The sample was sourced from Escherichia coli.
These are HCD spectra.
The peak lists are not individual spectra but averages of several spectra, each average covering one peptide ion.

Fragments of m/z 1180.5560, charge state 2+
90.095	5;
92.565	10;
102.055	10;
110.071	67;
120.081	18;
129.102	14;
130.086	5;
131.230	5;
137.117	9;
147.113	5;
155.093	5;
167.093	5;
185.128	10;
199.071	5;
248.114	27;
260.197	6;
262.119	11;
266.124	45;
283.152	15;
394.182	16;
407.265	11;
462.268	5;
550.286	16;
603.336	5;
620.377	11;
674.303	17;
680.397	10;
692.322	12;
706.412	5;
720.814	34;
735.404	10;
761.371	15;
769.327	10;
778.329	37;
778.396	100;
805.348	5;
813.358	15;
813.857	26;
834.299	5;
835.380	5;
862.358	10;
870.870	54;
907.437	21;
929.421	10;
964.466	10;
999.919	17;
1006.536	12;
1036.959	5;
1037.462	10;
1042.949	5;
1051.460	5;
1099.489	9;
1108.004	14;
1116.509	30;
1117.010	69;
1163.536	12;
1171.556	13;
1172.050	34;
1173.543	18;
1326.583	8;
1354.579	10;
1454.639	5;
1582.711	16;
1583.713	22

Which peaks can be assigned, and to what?
y1 +K = 147.113, y2 +L = 260.197, y3 +F = 407.265, y5 +VN = 620.377, y6 +D = 735.404, y8 +RD = 1006.536, y13 = 1582.711, b3 +GAH = 266.124, b4 +Q = 394.182, b5 +R = 550.286, b7 +LD = 778.396, b8 +E = 907.437, b9 +G = 964.466, b12 +C(+57.02)TE = 1354.579, b14^2 +RD = 813.358, b15^2 +D = 870.870, y1-H2O = 129.102, y1-NH3 = 130.086, y18-NH3^2 = 1108.004, b3-H2O = 248.114, b7-NH3 = 761.371, b15-NH3^2 = 862.358, a12 = 1326.583, parent-H2O^2 = 1171.556, parent-NH3^2 = 1172.050, internal NF = 262.119, immonium E = 102.055, immonium H = 110.071, immonium F = 120.081, b14^2 isotope = 813.857, y13 isotope = 1583.713

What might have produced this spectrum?
GAHQRLDEGC(+57.02)TERDDVNFLK - confident, 99%

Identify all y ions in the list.
y1, y2, y3, y5, y6, y8 and y13.

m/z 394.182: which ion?
It is b4 at m/z 394.182: the first 4 residues (GAHQ), charge 1+.

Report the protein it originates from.
Fumarate reductase flavoprotein subunit (frdA, P00363), residues 531 to 550.